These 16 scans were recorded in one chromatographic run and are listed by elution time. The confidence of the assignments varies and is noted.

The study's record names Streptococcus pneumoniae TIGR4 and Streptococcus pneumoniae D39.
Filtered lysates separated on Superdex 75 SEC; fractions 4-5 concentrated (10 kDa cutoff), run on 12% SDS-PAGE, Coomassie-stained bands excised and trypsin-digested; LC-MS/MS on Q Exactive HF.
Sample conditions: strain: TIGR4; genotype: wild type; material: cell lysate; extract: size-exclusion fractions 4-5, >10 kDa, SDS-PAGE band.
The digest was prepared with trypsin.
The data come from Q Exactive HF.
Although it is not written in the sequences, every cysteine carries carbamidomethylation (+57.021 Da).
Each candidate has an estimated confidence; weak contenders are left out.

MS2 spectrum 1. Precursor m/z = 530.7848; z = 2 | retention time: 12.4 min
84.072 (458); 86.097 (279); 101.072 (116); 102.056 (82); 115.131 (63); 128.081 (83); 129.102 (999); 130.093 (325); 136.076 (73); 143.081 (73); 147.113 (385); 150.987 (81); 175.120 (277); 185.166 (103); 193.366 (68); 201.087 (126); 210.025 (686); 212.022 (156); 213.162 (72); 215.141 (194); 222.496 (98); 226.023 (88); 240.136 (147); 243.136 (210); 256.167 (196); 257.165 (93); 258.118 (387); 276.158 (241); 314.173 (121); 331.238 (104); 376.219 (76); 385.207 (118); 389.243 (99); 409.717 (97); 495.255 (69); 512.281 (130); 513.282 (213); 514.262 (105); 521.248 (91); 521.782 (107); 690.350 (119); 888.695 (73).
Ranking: none found

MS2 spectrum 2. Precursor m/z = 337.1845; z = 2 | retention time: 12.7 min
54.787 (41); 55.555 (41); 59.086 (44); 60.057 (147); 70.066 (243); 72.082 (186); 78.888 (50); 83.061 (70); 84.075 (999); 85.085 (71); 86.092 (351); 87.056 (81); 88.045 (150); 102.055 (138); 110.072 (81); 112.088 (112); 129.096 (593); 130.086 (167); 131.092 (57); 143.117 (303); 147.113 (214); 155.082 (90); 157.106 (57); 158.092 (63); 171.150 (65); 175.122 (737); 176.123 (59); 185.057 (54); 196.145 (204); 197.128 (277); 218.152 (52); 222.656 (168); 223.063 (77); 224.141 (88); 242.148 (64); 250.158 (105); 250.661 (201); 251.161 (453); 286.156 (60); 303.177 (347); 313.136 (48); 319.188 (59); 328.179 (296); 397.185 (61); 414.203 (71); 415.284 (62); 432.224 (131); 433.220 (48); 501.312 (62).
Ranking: no peptide assigned

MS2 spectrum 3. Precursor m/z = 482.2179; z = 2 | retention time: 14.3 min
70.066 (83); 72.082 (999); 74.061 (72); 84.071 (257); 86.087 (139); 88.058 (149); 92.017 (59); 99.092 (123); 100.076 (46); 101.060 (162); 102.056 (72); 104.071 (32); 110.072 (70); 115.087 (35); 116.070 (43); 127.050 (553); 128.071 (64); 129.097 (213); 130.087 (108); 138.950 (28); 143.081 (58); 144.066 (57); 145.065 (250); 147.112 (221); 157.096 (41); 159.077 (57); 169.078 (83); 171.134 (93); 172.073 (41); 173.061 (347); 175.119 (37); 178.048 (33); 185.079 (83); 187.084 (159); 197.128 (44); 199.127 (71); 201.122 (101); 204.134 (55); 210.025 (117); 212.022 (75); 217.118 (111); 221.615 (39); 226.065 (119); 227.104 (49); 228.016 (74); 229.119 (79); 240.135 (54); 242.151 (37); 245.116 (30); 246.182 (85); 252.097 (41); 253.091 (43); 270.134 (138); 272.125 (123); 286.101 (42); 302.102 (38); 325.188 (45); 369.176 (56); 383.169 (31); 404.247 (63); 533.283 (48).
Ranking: none found

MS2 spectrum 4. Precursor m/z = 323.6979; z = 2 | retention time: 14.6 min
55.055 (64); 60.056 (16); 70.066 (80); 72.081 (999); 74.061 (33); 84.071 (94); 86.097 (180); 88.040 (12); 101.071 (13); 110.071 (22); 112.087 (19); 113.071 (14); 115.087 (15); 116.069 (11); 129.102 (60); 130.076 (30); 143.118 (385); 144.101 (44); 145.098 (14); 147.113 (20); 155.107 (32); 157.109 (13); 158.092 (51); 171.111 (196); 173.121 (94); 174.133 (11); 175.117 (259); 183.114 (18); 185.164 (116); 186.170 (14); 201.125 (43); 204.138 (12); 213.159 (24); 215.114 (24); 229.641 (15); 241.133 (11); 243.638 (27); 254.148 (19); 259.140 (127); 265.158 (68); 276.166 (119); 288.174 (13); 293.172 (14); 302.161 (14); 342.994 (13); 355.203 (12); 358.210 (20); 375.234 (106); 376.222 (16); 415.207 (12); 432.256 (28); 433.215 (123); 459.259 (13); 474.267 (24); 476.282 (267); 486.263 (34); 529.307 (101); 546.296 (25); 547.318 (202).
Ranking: no reliable match

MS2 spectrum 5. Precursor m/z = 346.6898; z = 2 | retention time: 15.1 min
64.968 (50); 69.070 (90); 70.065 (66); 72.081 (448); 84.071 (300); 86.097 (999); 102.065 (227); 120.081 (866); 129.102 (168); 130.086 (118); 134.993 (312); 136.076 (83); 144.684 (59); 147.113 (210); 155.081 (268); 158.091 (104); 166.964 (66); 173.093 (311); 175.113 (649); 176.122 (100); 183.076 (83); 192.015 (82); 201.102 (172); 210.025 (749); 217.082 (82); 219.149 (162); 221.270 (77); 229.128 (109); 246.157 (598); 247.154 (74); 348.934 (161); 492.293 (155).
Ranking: no peptide assigned

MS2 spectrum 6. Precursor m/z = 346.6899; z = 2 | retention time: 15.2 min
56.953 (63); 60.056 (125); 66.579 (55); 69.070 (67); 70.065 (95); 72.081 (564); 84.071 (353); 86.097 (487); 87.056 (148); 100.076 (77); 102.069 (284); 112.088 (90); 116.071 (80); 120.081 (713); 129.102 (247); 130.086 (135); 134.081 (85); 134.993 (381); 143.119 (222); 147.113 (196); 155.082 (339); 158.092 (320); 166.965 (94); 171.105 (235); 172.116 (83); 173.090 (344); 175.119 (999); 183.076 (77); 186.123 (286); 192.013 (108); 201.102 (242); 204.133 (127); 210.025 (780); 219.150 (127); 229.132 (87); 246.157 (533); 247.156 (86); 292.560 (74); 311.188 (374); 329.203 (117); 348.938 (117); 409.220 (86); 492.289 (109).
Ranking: unassigned

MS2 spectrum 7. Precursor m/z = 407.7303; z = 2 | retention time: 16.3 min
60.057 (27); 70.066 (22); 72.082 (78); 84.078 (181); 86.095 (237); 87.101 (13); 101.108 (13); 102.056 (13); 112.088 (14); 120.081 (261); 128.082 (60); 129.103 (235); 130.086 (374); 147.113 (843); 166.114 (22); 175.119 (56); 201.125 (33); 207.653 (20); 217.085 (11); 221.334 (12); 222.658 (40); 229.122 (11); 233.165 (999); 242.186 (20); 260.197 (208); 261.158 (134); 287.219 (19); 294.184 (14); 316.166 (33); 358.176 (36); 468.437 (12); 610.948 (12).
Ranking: no peptide assigned

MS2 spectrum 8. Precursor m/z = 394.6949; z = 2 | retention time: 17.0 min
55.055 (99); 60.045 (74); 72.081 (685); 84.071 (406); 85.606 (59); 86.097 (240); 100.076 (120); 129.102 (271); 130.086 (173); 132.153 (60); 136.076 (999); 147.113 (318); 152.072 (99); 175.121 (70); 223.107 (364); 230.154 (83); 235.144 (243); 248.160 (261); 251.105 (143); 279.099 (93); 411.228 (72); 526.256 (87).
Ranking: unassigned

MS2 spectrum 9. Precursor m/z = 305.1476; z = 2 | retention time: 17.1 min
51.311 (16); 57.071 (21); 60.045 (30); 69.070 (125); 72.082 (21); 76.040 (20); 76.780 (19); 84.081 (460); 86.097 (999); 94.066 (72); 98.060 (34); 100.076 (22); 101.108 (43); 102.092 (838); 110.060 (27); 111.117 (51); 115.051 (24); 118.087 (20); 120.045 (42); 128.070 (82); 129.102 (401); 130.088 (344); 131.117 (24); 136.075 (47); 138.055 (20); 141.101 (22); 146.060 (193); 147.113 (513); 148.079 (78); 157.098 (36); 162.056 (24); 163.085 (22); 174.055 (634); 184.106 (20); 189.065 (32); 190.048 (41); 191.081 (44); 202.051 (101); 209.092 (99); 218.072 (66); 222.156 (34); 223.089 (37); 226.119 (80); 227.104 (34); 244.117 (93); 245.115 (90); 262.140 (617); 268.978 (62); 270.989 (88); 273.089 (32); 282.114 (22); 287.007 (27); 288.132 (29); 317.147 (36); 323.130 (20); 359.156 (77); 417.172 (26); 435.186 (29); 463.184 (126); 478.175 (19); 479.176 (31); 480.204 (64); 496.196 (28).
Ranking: no confident match

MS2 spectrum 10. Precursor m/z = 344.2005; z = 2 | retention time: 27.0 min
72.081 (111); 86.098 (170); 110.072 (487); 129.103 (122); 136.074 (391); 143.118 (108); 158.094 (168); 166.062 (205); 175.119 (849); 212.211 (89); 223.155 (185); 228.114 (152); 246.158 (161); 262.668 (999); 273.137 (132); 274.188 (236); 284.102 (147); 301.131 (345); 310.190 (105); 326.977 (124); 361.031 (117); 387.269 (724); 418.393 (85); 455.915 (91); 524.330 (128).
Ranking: unknown

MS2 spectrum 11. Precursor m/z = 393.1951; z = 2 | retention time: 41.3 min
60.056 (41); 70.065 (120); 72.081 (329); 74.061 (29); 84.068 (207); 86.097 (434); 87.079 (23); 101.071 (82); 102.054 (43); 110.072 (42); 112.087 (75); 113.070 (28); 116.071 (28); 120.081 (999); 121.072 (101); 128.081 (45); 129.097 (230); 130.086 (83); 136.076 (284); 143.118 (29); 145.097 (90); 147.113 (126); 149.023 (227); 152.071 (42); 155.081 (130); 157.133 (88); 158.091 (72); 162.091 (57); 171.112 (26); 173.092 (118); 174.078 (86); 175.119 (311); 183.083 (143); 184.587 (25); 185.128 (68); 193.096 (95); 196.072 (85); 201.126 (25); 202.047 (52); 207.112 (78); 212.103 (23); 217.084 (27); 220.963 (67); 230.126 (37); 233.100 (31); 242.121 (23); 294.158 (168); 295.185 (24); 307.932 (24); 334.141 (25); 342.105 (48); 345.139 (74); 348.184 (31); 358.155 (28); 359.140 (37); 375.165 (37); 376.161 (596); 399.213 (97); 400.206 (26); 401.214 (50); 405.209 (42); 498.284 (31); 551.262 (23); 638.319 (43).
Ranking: no reliable match

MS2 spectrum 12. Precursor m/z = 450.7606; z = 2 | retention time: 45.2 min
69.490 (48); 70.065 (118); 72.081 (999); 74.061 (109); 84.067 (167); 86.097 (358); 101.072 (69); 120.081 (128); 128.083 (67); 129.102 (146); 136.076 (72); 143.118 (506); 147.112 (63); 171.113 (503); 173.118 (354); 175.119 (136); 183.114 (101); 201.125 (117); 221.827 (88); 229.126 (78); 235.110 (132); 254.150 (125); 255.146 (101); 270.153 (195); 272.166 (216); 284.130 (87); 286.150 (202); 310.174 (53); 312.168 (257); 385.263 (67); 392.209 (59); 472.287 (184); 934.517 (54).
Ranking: none found

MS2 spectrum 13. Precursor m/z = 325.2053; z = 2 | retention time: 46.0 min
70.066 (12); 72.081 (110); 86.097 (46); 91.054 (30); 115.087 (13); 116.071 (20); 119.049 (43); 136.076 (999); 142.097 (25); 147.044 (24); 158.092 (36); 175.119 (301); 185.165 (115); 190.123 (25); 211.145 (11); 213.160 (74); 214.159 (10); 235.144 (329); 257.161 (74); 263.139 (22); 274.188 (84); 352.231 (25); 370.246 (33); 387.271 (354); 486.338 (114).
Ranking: none found

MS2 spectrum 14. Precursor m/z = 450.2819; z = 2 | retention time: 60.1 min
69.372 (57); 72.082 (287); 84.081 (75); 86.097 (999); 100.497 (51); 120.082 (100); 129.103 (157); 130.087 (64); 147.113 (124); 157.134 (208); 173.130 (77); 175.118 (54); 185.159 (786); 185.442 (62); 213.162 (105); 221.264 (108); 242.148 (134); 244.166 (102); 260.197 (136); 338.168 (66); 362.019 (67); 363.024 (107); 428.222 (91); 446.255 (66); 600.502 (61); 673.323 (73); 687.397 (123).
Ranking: {"LVGALADIK": "75%"}
Assignments: 147.113 is y(1), 260.197 is y(2), 446.255 is y(4), 687.397 is y(7), 213.162 is b(2), 129.103 is y(1)-H2O, 130.087 is y(1)-NH3, 72.082 is imm. V, 84.081 is imm. K-NH3, 86.097 is imm. L/I

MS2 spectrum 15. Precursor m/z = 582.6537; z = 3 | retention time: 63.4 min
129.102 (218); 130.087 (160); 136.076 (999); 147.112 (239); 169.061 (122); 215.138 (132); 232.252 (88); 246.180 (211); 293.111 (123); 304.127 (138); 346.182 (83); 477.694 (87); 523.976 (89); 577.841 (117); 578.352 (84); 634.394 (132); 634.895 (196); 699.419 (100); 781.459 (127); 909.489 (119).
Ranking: not identified

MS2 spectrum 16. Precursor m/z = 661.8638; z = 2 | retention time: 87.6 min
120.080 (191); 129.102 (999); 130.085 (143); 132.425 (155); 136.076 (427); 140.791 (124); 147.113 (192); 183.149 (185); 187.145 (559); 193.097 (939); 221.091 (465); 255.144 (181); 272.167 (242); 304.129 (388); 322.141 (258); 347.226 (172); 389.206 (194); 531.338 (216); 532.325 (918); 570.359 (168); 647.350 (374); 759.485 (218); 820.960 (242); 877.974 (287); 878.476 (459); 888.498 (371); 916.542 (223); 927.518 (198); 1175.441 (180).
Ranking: {"GYTLEDLLATVK": "90%"}
Chemical formula: C60H99N13O20 | Intensity explained: 45%
Assignments: 147.113 is y(1), 347.226 is y(3), 888.498 is y(8), 221.091 is b(2), 322.141 is b(3), 129.102 is y(1)-H2O, 130.085 is y(1)-NH3, 304.129 is b(3)-H2O, 193.097 is a(2), 136.076 is imm. Y